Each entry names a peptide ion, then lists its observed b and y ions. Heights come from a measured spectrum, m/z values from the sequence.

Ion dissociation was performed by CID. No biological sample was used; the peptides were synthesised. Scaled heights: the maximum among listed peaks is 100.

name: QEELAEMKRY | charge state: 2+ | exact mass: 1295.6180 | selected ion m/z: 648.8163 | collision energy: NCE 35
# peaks
182.081|1 [y1]
258.108|14 [b2]
338.182|35 [y2]
363.684|1 [y5^2]
387.151|22 [b3]
399.202|8 [y6^2]
455.744|34 [y7^2]
466.277|29 [y3]
480.229|2 [b8^2]
500.235|13 [b4]
520.266|48 [y8^2]
558.279|100 [b9^2]
571.272|9 [b5]
584.787|18 [y9^2]
597.318|74 [y4]
700.315|9 [b6]
726.360|65 [y5]
797.397|81 [y6]
831.355|6 [b7]
910.482|37 [y7]
959.450|4 [b8]
1039.524|37 [y8]
1115.551|1 [b9]
1168.567|1 [y9]

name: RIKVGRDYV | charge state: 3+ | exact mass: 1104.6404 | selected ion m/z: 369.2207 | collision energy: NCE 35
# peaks
118.086|4 [y1]
135.600|1 [b2^2]
199.647|1 [b3^2]
249.182|15 [b4^2]
270.192|8 [b2]
277.692|1 [b5^2]
281.150|20 [y2]
305.153|2 [y5^2]
354.687|25 [y6^2]
355.743|4 [b6^2]
396.177|1 [y3]
398.287|36 [b3]
413.256|100 [b7^2]
418.735|2 [y7^2]
475.277|2 [y8^2]
494.788|37 [b8^2]
497.356|1 [b4]
552.278|2 [y4]
554.377|1 [b5]
609.299|29 [y5]
708.367|7 [y6]
710.478|1 [b6]
836.462|1 [y7]
949.547|1 [y8]

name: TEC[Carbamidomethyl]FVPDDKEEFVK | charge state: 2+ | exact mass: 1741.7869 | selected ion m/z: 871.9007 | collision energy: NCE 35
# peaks
246.181|1 [y2]
391.128|4 [b3]
393.250|2 [y3]
505.245|1 [y8^2]
522.292|3 [y4]
538.197|6 [b4]
546.737|1 [b9^2]
553.772|1 [y9^2]
603.306|1 [y10^2]
611.258|1 [b10^2]
637.265|9 [b5]
651.335|5 [y5]
675.780|1 [b11^2]
676.840|1 [y11^2]
734.318|1 [b6]
749.314|2 [b12^2]
756.856|20 [y12^2]
779.430|6 [y6]
798.848|1 [b13^2]
821.377|2 [y13^2]
894.457|5 [y7]
964.372|1 [b8]
1009.484|2 [y8]
1092.467|1 [b9]
1106.536|100 [y9]
1205.605|11 [y10]
1221.509|2 [b10]
1350.552|2 [b11]
1352.673|5 [y11]
1497.620|1 [b12]
1512.704|1 [y12]
1596.689|2 [b13]

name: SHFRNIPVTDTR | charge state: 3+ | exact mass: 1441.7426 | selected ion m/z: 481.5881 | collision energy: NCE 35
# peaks
175.119|2 [y1]
225.098|14 [b2]
276.167|29 [y2]
321.659|11 [b5^2]
344.685|53 [y6^2]
372.167|2 [b3]
378.201|100 [b6^2]
391.194|7 [y3]
401.227|4 [y7^2]
426.727|32 [b7^2]
458.248|4 [y8^2]
476.262|13 [b8^2]
492.241|29 [y4]
526.785|5 [b9^2]
528.268|2 [b4]
536.299|5 [y9^2]
584.299|38 [b10^2]
591.310|16 [y5]
609.833|78 [y10^2]
634.823|1 [b11^2]
642.311|12 [b5]
688.362|79 [y6]
755.395|39 [b6]
801.446|1 [y7]
951.516|1 [b8]
1167.591|1 [b10]

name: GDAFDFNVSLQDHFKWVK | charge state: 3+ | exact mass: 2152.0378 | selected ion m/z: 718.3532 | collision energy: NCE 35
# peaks
244.093|4 [b3]
246.181|1 [y2]
280.681|1 [y4^2]
354.216|1 [y5^2]
391.161|3 [b4]
432.261|1 [y3]
480.259|1 [y7^2]
506.188|5 [b5]
544.288|2 [y8^2]
560.355|1 [y4]
644.346|15 [y10^2]
653.257|4 [b6]
693.880|5 [y11^2]
723.818|1 [b13^2]
750.902|19 [y12^2]
767.299|2 [b7]
797.352|1 [b14^2]
824.436|33 [y13^2]
844.483|2 [y6]
861.400|1 [b15^2]
866.368|2 [b8]
881.949|100 [y14^2]
953.400|1 [b9]
959.510|1 [y7]
991.002|15 [y16^2]
1003.973|2 [b17^2]
1048.515|1 [y17^2]
1066.484|1 [b10]
1087.568|1 [y8]
1194.543|1 [b11]
1200.652|1 [y9]
1309.570|1 [b12]

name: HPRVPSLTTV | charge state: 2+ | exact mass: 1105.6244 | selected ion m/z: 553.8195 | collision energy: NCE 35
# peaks
219.134|14 [y2]
235.119|10 [b2]
294.174|1 [b5^2]
320.182|4 [y3]
337.690|1 [b6^2]
391.220|2 [b3]
394.232|7 [b7^2]
433.266|1 [y4]
444.756|43 [b8^2]
485.290|28 [y9^2]
490.288|13 [b4]
495.280|100 [b9^2]
520.298|1 [y5]
587.341|1 [b5]
617.350|11 [y6]
674.373|2 [b6]
716.419|6 [y7]
787.457|24 [b7]
872.520|13 [y8]
888.505|18 [b8]
969.573|50 [y9]
989.553|1 [b9]

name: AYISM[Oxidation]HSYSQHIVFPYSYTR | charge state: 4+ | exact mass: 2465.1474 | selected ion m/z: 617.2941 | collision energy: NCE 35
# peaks
175.119|1 [y1]
220.119|1 [y3^2]
235.108|7 [b2]
263.635|2 [y4^2]
276.167|3 [y2]
345.166|1 [y5^2]
348.192|3 [b3]
393.693|14 [y6^2]
403.679|1 [b7^2]
428.224|1 [y10^3]
435.224|1 [b4]
439.230|10 [y3]
441.193|2 [b11^3]
467.227|5 [y7^2]
470.910|4 [y11^3]
478.887|4 [b12^3]
485.210|2 [b8^2]
511.910|10 [b13^3]
526.262|44 [y4]
554.275|5 [y13^3]
560.933|10 [b14^3]
573.303|6 [y9^2]
582.259|5 [b5]
583.286|2 [y14^3]
592.756|5 [b10^2]
593.284|12 [b15^3]
628.972|1 [y15^3]
647.638|4 [b16^3]
661.285|5 [b11^2]
677.984|1 [y16^3]
689.325|12 [y5]
705.862|2 [y11^2]
706.995|16 [y17^3]
717.827|4 [b12^2]
719.318|2 [b6]
749.378|4 [y12^2]
764.686|3 [b19^3]
767.361|21 [b13^2]
786.378|9 [y6]
799.044|3 [y19^3]
806.350|2 [b7]
830.910|1 [y13^2]
840.896|100 [b14^2]
874.426|2 [y14^2]
889.422|3 [b15^2]
933.446|4 [y7]
970.954|12 [b16^2]
1016.473|1 [y16^2]
1032.515|2 [y8]
1056.446|1 [b9]
1059.989|1 [y17^2]
1145.599|1 [y9]
1184.504|1 [b10]
1533.715|1 [b13]

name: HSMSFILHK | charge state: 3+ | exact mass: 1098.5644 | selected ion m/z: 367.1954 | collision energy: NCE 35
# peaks
142.589|1 [y2^2]
147.113|6 [y1]
178.573|1 [b3^2]
199.132|8 [y3^2]
222.089|4 [b4^2]
225.098|4 [b2]
255.674|23 [y4^2]
284.172|14 [y2]
295.623|1 [b5^2]
329.208|12 [y5^2]
352.165|3 [b6^2]
356.139|5 [b3]
372.724|1 [y6^2]
397.256|100 [y3]
408.707|1 [b7^2]
438.244|3 [y7^2]
443.171|34 [b4]
477.237|23 [b8^2]
481.760|16 [y8^2]
510.340|49 [y4]
590.239|70 [b5]
657.408|4 [y5]
703.323|12 [b6]
744.440|3 [y6]
816.407|5 [b7]

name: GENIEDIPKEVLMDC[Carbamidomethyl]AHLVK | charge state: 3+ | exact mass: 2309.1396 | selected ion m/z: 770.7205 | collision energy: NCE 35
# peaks
246.181|4 [y2]
284.184|14 [y5^2]
301.114|39 [b3]
359.265|13 [y3]
364.200|5 [y6^2]
414.198|41 [b4]
421.713|4 [y7^2]
487.233|34 [y8^2]
496.324|37 [y4]
543.241|36 [b5]
563.275|22 [b10^2]
567.361|52 [y5]
612.809|33 [b11^2]
658.268|77 [b6]
669.351|30 [b12^2]
721.878|64 [y12^2]
727.392|98 [y6]
792.385|4 [b14^2]
826.947|53 [y14^2]
842.419|97 [y7]
868.405|32 [b8]
872.400|15 [b15^2]
973.459|100 [y8]
976.448|79 [b17^2]
996.500|10 [b9]
1005.524|36 [y17^2]
1086.543|57 [y9]
1125.542|16 [b10]
1127.066|12 [y19^2]
1185.612|10 [y10]
1224.611|24 [b11]
1314.654|4 [y11]
1337.695|14 [b12]
1468.735|1 [b13]
1539.802|3 [y13]
1583.762|2 [b14]
1743.793|1 [b15]

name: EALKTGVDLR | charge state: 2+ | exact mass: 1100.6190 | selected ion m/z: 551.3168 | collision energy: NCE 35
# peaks
175.119|4 [y1]
201.087|2 [b2]
272.160|1 [b5^2]
280.164|1 [y5^2]
288.203|100 [y2]
314.171|3 [b3]
350.205|1 [b7^2]
394.735|4 [y7^2]
403.230|2 [y3]
442.266|3 [b4]
451.277|5 [y8^2]
464.261|1 [b9^2]
486.795|7 [y9^2]
502.298|2 [y4]
559.320|8 [y5]
600.335|1 [b6]
660.367|24 [y6]
699.404|1 [b7]
788.462|6 [y7]
814.430|68 [b8]
901.547|1 [y8]
927.515|1 [b9]
972.584|1 [y9]

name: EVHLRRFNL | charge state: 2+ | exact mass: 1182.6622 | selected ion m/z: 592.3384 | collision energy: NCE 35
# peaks
229.118|1 [b2]
240.134|1 [b4^2]
246.145|1 [y2]
275.161|1 [y4^2]
318.185|1 [b5^2]
353.211|1 [y5^2]
366.177|7 [b3]
393.213|1 [y3]
396.235|7 [b6^2]
409.753|1 [y6^2]
469.770|28 [b7^2]
478.283|23 [y7^2]
479.261|5 [b4]
527.817|100 [y8^2]
549.314|7 [y4]
635.362|3 [b5]
705.415|1 [y5]
791.464|1 [b6]
818.500|1 [y6]
938.532|4 [b7]
955.558|1 [y7]
1052.575|1 [b8]
1054.627|1 [y8]

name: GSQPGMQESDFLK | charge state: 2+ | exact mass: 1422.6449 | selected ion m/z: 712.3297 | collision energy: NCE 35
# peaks
260.197|1 [y2]
273.119|4 [b3]
370.172|1 [b4]
407.265|3 [y3]
427.194|1 [b5]
499.237|1 [y8^2]
522.292|3 [y4]
558.234|7 [b6]
576.274|81 [y10^2]
609.324|4 [y5]
640.303|17 [y11^2]
683.819|51 [y12^2]
686.293|3 [b7]
738.367|7 [y6]
815.335|2 [b8]
866.425|14 [y7]
902.367|1 [b9]
997.466|3 [y8]
1017.394|3 [b10]
1054.487|4 [y9]
1151.540|100 [y10]
1164.463|1 [b11]
1277.547|6 [b12]
1279.599|1 [y11]